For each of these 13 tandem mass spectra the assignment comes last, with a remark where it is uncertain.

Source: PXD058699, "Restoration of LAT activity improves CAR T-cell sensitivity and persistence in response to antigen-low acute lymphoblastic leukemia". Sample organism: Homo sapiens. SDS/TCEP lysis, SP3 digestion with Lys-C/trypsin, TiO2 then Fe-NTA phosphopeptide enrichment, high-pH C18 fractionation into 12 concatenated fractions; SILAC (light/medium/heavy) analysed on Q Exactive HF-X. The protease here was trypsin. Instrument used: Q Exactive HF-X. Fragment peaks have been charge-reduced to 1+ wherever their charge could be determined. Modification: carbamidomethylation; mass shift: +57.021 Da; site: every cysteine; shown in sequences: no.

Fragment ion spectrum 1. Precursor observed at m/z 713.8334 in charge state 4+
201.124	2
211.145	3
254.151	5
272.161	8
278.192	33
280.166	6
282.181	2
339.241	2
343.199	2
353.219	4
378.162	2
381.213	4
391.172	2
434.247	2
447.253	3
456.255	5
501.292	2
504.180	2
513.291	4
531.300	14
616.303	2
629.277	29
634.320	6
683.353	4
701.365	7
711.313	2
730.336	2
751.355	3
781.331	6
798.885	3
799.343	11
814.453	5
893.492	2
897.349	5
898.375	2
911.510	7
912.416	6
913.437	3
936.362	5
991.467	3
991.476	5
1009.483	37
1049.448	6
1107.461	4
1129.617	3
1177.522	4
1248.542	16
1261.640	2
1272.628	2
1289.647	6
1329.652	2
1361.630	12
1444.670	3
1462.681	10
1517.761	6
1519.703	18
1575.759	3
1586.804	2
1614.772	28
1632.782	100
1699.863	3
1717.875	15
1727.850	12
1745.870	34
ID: LGTLAQLHASHCLDDLPLS[+79.9663]TPSS[+79.9663]PR[+6.0201]
P(correct): 0.65
Other contenders: LGTLAQLHASHCLDDLPLST[+79.9663]PSS[+79.9663]PR[+6.0201] (0.20); LGTLAQLHASHCLDDLPLS[+79.9663]TPS[+79.9663]SPR[+6.0201] (0.10)
The fragments leave the site open.
Assignments for the first candidate: 278.192 y2 +PR[+6.0201], 629.277 y5 +PSS[+79.9663], 1107.461 y9, 272.161 b3 +LGT, 1129.617 b11, 1289.647 b12 +C, 1517.761 b14 +LD, 1632.782 b15 +D, 1745.870 b16 +L, 434.247 y4-H3PO4, 531.300 y5-H3PO4, 799.343 y7-H3PO4, 1009.483 y9-H3PO4, 254.151 b3-H2O, 1272.628 b12-NH3, 1614.772 b15-H2O, 1727.850 b16-H2O, 1717.875 a16, 211.145 int. LP, 343.199 int. GTLA, 504.180 int. CLDD

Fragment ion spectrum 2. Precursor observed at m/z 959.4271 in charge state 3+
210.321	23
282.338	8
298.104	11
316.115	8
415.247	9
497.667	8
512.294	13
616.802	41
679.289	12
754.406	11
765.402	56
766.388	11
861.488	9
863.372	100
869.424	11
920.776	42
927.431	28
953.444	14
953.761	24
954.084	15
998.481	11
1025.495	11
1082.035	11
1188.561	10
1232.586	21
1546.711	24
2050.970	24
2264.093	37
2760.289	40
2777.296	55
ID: EEGAQTLEEDR[+6.0201]AQT[+79.9663]PHEDGGPQPHR[+6.0201]
P(correct): 0.70
Other contenders: EEGAQT[+79.9663]LEEDR[+6.0201]AQTPHEDGGPQPHR[+6.0201] (0.15)
The fragments leave the site open.
Assignments for the first candidate: 415.247 y3 +PHR[+6.0201], 754.406 y7, 869.424 y8 +D, 998.481 y9 +E, 1232.586 y11 +PH, 616.802 y11²⁺, 316.115 b3 +EEG, 1025.495 y18-H3PO4²⁺, 1082.035 y19-H3PO4²⁺, 2264.093 y20-H3PO4, 298.104 b3-H2O, 1546.711 b14-H3PO4, 953.761 p-NH3³⁺

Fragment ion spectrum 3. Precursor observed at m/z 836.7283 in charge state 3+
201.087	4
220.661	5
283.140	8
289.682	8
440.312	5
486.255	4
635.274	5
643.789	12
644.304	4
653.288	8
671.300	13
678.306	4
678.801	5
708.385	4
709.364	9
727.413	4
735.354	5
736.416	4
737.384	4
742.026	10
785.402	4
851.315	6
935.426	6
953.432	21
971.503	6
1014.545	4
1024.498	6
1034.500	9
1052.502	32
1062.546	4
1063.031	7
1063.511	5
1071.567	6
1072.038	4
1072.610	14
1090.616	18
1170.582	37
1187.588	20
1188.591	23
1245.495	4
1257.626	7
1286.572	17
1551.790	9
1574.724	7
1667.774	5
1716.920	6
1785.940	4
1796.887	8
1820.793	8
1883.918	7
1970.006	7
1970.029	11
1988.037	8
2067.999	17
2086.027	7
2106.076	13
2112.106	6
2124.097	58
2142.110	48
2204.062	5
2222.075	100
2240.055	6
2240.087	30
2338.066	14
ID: VAPGPSSGSTPGQVPGSS[+79.9663]ALSS[+79.9663]PR[+6.0201]R[+6.0201]
P(correct): 0.30
Other contenders: VAPGPSSGSTPGQVPGS[+79.9663]SALSS[+79.9663]PR[+6.0201]R[+6.0201] (0.25); VAPGPSSGSTPGQVPGSSALS[+79.9663]S[+79.9663]PR[+6.0201]R[+6.0201] (0.25); other (0.20)
The fragments leave the site open.
Assignments for the first candidate: 440.312 y3 +PR[+6.0201]R[+6.0201], 220.661 y3²⁺, 1286.572 y11, 643.789 y11²⁺, 1667.774 y15, 2338.066 y23, 1188.591 y11-H3PO4, 635.274 y11-NH3²⁺, 785.402 y15-H3PO4²⁺, 2086.027 y21-H3PO4, 2240.087 y23-H3PO4

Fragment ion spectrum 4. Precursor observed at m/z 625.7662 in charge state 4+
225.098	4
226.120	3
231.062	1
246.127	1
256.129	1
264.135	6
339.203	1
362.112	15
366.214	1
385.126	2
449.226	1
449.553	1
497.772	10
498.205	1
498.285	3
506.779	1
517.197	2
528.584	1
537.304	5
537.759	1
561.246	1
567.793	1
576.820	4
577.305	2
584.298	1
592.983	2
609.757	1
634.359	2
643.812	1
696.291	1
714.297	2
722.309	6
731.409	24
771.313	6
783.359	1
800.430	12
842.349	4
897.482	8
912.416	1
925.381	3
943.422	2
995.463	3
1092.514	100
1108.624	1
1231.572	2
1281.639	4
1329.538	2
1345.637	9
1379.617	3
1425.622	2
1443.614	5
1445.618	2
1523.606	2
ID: SHCLSEGATNPQISHSNS[+79.9663]M[+15.9949]QGR[+6.0201]
P(correct): 0.40
Other contenders: SHCLSEGATNPQISHS[+79.9663]NSM[+15.9949]QGR[+6.0201] (0.40); SHCLSEGATNPQIS[+79.9663]HSNSM[+15.9949]QGR[+6.0201] (0.10)
The fragments leave the site open.
Assignments for the first candidate: 366.214 y3 +QGR[+6.0201], 609.757 y10²⁺, 1443.614 y12 +PQ, 722.309 y12²⁺, 225.098 b2 +SH, 385.126 b3 +C, 498.205 b4 +L, 714.297 b6 +SE, 771.313 b7 +G, 842.349 b8 +A, 783.359 y7-H3PO4, 1329.538 y11-NH3, 1345.637 y12-H3PO4, 1379.617 y12-CH4SO, 1425.622 y12-H2O, 925.381 b9-H2O

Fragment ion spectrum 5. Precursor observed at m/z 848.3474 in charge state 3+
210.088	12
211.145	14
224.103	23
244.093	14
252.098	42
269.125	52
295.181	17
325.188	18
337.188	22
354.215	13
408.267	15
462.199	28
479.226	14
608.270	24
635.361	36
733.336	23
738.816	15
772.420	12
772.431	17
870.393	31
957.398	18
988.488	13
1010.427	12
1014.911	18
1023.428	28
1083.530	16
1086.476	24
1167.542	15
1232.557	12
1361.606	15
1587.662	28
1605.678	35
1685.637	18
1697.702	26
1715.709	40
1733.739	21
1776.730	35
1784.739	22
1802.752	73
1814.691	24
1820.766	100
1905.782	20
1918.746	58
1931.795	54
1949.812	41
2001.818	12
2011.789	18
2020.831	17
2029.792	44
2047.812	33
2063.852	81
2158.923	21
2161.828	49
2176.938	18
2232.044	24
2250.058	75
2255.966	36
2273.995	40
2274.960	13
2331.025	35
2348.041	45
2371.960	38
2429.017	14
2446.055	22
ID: NGPLNESQEDEEDSEHGTS[+79.9663]LNR[+6.0201]
P(correct): 0.65
Other contenders: NGPLNESQEDEEDSEHGT[+79.9663]SLNR[+6.0201] (0.35)
The fragments leave the site open.
Assignments for the first candidate: 295.181 y2 +NR[+6.0201], 408.267 y3 +L, 733.336 y6 +GTS[+79.9663], 870.393 y7 +H, 1086.476 y9 +SE, 1918.746 y16, 2047.812 y17 +E, 2161.828 y18 +N, 2371.960 y20 +PL, 2429.017 y21 +G, 269.125 b3 +NGP, 635.361 y6-H3PO4, 772.420 y7-H3PO4, 988.488 y9-H3PO4, 1232.557 y11-H3PO4, 1361.606 y12-H3PO4, 738.816 y13-H3PO4²⁺, 1605.678 y14-H3PO4, 1685.637 y14-H2O, 1733.739 y15-H3PO4, 1814.691 y15-NH3, 1820.766 y16-H3PO4, 1949.812 y17-H3PO4, 2029.792 y17-H2O, 2063.852 y18-H3PO4, 2176.938 y19-H3PO4, 2273.995 y20-H3PO4, 2331.025 y21-H3PO4, 252.098 b3-NH3, 479.226 b5-NH3, 608.270 b6-NH3, 211.145 int. PL, 244.093 int. NE, 325.188 int. PLN

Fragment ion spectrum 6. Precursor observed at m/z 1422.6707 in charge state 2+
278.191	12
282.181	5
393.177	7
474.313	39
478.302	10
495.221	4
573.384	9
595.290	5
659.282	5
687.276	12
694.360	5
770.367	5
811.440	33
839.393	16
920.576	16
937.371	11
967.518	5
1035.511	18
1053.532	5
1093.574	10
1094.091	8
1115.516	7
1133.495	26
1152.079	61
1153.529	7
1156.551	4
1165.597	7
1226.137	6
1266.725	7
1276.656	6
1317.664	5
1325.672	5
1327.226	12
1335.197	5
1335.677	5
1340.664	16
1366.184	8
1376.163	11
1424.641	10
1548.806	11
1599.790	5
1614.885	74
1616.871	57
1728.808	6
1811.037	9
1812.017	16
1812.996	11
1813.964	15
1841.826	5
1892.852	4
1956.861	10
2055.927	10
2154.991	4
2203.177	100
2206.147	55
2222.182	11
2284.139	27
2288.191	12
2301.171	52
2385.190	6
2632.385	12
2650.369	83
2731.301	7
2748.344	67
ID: ISYT[+79.9663]PPES[+79.9663]PVPSYASSTPLHVPVPR[+6.0201]
P(correct): 0.20
Other contenders: IS[+79.9663]YTPPES[+79.9663]PVPSYASSTPLHVPVPR[+6.0201] (0.15); ISYTPPES[+79.9663]PVPS[+79.9663]YASSTPLHVPVPR[+6.0201] (0.10); ISYT[+79.9663]PPESPVPS[+79.9663]YASSTPLHVPVPR[+6.0201] (0.05); other (0.50)
The fragments leave the site open.
Assignments for the first candidate: 278.191 y2 +PR[+6.0201], 474.313 y4 +PV, 573.384 y5 +V, 920.576 y8 +PLH, 1266.725 y12, 1053.532 y19²⁺, 770.367 b7-H3PO4, 937.371 b8-H3PO4, 1133.495 b10-H3PO4

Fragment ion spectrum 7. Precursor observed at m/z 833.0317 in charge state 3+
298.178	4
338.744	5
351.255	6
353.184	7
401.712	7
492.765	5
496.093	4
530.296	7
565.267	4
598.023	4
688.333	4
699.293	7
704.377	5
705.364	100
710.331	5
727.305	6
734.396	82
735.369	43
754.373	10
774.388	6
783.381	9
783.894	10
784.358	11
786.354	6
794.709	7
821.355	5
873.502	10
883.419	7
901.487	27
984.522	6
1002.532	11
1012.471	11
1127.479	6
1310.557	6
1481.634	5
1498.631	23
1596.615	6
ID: R[+6.0201]PTETNPVTSNS[+79.9663]DEECNETVK[+4.0251]
P(correct): 0.55
Other contenders: R[+6.0201]PTETNPVTS[+79.9663]NSDEECNETVK[+4.0251] (0.40)
The fragments leave the site open.
Assignments for the first candidate: 351.255 y3 +TVK[+4.0251], 754.373 y6 +CNE, 883.419 y7 +E, 1012.471 y8 +E, 1127.479 y9 +D, 1596.615 y13, 705.364 b6, 353.184 b6²⁺, 401.712 b7²⁺ +P, 901.487 b8 +V, 1002.532 b9 +T, 1310.557 y11-H3PO4, 699.293 y12-H3PO4²⁺, 1498.631 y13-H3PO4, 688.333 b6-NH3, 984.522 b9-H2O, 492.765 b9-H2O²⁺, 298.178 int. PVT

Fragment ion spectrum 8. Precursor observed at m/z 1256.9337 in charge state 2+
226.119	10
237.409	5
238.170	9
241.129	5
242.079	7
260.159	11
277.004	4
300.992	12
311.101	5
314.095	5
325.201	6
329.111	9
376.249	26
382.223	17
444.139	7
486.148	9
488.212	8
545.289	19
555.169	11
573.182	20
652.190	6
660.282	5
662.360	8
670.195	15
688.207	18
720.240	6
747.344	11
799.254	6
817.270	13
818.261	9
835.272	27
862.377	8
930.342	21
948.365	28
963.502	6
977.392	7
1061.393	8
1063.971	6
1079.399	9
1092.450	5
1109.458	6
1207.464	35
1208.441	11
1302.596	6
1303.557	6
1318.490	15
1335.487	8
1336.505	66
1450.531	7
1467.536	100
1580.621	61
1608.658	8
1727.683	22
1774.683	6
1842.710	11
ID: DSGS[+79.9663]DEDFLMEDDDDSDYGSSK[+4.0251]
P(correct): 0.50
Other contenders: DS[+79.9663]GSDEDFLMEDDDDSDYGSSK[+4.0251] (0.45)
The fragments leave the site open.
Assignments for the first candidate: 238.170 y2 +SK[+4.0251], 325.201 y3 +S, 382.223 y4 +G, 545.289 y5 +Y, 747.344 y7 +SD, 862.377 y8 +D, 977.392 y9 +D, 1207.464 y11 +DD, 1336.505 y12 +E, 1467.536 y13 +M, 1580.621 y14 +L, 1727.683 y15 +F, 1842.710 y16 +D, 1318.490 y12-H2O, 1450.531 y13-NH3, 242.079 b3-H2O, 329.111 b4-H3PO4, 444.139 b5-H3PO4, 573.182 b6-H3PO4, 688.207 b7-H3PO4, 835.272 b8-H3PO4, 948.365 b9-H3PO4, 1079.399 b10-H3PO4, 1208.441 b11-H3PO4

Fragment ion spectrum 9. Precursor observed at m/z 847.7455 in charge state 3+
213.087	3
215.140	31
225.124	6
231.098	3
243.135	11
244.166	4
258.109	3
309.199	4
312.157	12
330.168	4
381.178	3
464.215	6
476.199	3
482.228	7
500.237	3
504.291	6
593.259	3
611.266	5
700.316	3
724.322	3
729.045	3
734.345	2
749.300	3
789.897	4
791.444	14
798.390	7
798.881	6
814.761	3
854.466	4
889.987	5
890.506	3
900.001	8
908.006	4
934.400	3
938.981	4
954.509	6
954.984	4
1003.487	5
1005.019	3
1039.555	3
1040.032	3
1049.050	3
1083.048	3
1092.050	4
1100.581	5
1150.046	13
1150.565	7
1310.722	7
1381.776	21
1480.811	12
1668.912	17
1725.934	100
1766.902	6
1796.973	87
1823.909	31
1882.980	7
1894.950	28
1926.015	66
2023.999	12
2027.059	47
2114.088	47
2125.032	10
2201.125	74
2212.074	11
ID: ELSSTEAGSTVAGAALR[+6.0201]PSHHS[+79.9663]QR[+6.0201]
P(correct): 0.90
Other contenders: ELSSTEAGSTVAGAALR[+6.0201]PS[+79.9663]HHSQR[+6.0201] (0.05)
The fragments leave the site open.
PTMs: a heavy SILAC label on R17, phosphorylation on S22 and a heavy SILAC label on R24; Formula: C88[13C]12H166N35O40P
Assignments for the first candidate: 309.199 y2 +QR[+6.0201], 476.199 y3 +S[+79.9663], 934.400 y7, 789.897 y14²⁺, 1766.902 y16 +ST, 1823.909 y17 +G, 1894.950 y18 +A, 2023.999 y19 +E, 2125.032 y20 +T, 2212.074 y21 +S, 1150.046 y22²⁺ +S, 243.135 b2 +EL, 330.168 b3 +S, 1310.722 y12-H3PO4, 1381.776 y13-H3PO4, 1480.811 y14-H3PO4, 791.444 y15-H3PO4²⁺, 1668.912 y16-H3PO4, 1725.934 y17-H3PO4, 1796.973 y18-H3PO4, 938.981 y18-H2O²⁺, 1926.015 y19-H3PO4, 1003.487 y19-H2O²⁺, 2027.059 y20-H3PO4, 2114.088 y21-H3PO4, 2201.125 y22-H3PO4, 225.124 b2-H2O, 312.157 b3-H2O, 500.237 b5-H2O, 700.316 b7-H2O, 215.140 a2, 213.087 int. TE-H2O, 231.098 int. TE, 258.109 int. EAG

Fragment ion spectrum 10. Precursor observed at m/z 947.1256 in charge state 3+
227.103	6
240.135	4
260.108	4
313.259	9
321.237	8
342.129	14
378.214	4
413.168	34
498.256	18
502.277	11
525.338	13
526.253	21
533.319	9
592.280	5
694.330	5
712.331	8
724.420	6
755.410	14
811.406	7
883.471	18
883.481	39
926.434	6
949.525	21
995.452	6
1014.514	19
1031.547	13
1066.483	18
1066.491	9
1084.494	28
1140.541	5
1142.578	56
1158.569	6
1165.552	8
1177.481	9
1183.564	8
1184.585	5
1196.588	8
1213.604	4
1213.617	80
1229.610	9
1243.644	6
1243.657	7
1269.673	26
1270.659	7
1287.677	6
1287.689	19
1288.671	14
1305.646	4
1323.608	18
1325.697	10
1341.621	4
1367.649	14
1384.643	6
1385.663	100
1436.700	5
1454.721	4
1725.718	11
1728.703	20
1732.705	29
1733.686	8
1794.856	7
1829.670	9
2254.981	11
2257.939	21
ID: QEGPATQVDSAVGTLPATS[+79.9663]PQSTSVQAK[+4.0251]
P(correct): 0.70
Other contenders: QEGPATQVDSAVGTLPAT[+79.9663]SPQSTSVQAK[+4.0251] (0.20)
The fragments leave the site open.
Assignments for the first candidate: 724.420 y7, 949.525 y9 +PQ, 1385.663 y13, 712.331 b7, 811.406 b8 +V, 926.434 b9 +D, 1084.494 b11 +SA, 1183.564 b12 +V, 1341.621 b14 +GT, 1454.721 b15 +L, 1287.689 y13-H3PO4, 1367.649 y13-H2O, 694.330 b7-H2O, 995.452 b10-H2O, 1066.483 b11-H2O, 1165.552 b12-H2O, 1323.608 b14-H2O, 1436.700 b15-H2O

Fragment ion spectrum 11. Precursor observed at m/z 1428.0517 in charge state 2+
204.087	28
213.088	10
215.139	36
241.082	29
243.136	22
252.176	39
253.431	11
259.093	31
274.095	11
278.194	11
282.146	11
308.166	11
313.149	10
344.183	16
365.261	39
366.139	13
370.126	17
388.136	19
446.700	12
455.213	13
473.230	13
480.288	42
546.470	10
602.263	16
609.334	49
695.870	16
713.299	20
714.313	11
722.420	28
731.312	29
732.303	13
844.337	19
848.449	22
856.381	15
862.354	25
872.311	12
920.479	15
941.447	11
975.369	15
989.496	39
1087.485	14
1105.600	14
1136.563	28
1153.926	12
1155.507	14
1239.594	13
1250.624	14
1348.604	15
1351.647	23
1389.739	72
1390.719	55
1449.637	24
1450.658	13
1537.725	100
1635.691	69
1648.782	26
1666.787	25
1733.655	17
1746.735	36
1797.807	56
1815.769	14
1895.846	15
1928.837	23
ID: TLEEEEMMEGETNFS[+79.9663]S[+79.9663]EIEDLAR[+6.0201]
P(correct): 0.98
Other contenders: none
PTMs: phosphorylation on S15, phosphorylation on S16 and a heavy SILAC label on R23; Formula: C104[13C]6H175N27O53P2S2
Assignments: 252.176 y2 +AR[+6.0201], 365.261 y3 +L, 480.288 y4 +D, 609.334 y5 +E, 722.420 y6 +I, 1733.655 y14, 215.139 b2 +TL, 344.183 b3 +E, 473.230 b4 +E, 602.263 b5 +E, 731.312 b6 +E, 862.354 b7 +M, 920.479 y8-H3PO4, 1087.485 y9-H3PO4, 1348.604 y11-H3PO4, 1449.637 y12-H3PO4, 1635.691 y14-H3PO4, 455.213 b4-H2O, 713.299 b6-H2O, 844.337 b7-H2O, 975.369 b8-H2O, 370.126 int. EEE-H2O, 388.136 int. EEE

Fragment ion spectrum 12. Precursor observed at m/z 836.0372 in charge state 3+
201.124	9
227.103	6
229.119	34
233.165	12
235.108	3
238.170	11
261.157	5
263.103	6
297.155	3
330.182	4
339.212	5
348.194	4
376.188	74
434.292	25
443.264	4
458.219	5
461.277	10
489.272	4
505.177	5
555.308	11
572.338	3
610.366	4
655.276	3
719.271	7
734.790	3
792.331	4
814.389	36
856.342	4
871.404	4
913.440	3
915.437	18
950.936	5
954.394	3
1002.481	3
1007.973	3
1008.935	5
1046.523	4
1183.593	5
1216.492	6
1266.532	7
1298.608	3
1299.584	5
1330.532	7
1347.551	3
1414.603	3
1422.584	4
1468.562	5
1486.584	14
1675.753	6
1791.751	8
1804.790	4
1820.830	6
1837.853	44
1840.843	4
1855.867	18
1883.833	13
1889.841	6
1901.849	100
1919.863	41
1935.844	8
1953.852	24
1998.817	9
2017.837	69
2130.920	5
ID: LDFLPEMM[+15.9949]VDHCSLNSS[+79.9663]PVSK[+4.0251]
P(correct): 0.45
Other contenders: LDFLPEM[+15.9949]MVDHCSLNSS[+79.9663]PVSK[+4.0251] (0.40); LDFLPEM[+15.9949]MVDHCSLNS[+79.9663]SPVSK[+4.0251] (0.15)
The fragments leave the site open.
Assignments for the first candidate: 238.170 y2 +SK[+4.0251], 434.292 y4 +PV, 1002.481 y9, 1299.584 y11 +HC, 1414.603 y12 +D, 1791.751 y15 +MM[+15.9949]V, 2017.837 y17 +PE, 2130.920 y18 +L, 229.119 b2 +LD, 376.188 b3 +F, 489.272 b4 +L, 1919.863 y17-H3PO4, 1953.852 y17-CH4SO, 201.124 a2, 348.194 a3, 461.277 a4, 227.103 int. PE, 235.108 int. DF-CO, 263.103 int. DF, 505.177 int. PEMM[+15.9949], 719.271 int. PEMM[+15.9949]VD

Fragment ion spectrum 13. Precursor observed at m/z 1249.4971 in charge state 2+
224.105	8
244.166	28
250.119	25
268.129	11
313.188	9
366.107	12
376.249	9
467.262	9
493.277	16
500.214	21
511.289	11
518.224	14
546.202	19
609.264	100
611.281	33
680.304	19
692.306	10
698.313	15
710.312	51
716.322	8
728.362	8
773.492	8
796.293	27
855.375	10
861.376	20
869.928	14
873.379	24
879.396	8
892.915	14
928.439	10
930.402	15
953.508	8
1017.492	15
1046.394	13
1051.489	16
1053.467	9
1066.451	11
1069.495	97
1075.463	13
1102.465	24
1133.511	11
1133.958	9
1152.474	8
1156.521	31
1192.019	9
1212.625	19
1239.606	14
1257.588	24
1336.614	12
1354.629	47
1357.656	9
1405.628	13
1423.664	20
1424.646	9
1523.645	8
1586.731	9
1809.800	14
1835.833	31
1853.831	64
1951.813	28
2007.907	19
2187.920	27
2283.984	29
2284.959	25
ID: YSPTS[+79.9663]PTYS[+79.9663]PTSPVYTPTS[+79.9663]PK
P(correct): 0.90
Other contenders: YSPT[+79.9663]SPTYS[+79.9663]PTSPVYTPTS[+79.9663]PK (0.05)
The fragments leave the site open.
PTMs: phosphorylation on S5, phosphorylation on S9 and phosphorylation on S19; Formula: C103H155N22O44P3
Assignments for the first candidate: 244.166 y2 +PK, 609.264 y5 +PTS[+79.9663], 710.312 y6 +T, 873.379 y7 +Y, 1069.495 y9 +PV, 1156.521 y10 +S, 1257.588 y11 +T, 1354.629 y12 +P, 313.188 y3-H3PO4, 511.289 y5-H3PO4, 692.306 y6-H2O, 855.375 y7-H2O, 1051.489 y9-H2O, 1336.614 y12-H2O, 1423.664 y13-H3PO4, 1586.731 y14-H3PO4, 892.915 y16-H3PO4²⁺, 1951.813 y17-H3PO4, 1075.463 y19-H3PO4²⁺, 518.224 b5-H3PO4, 716.322 b7-H3PO4, 796.293 b7-H2O, 879.396 b8-H3PO4, 1046.394 b9-H3PO4, 366.107 int. PTS[+79.9663]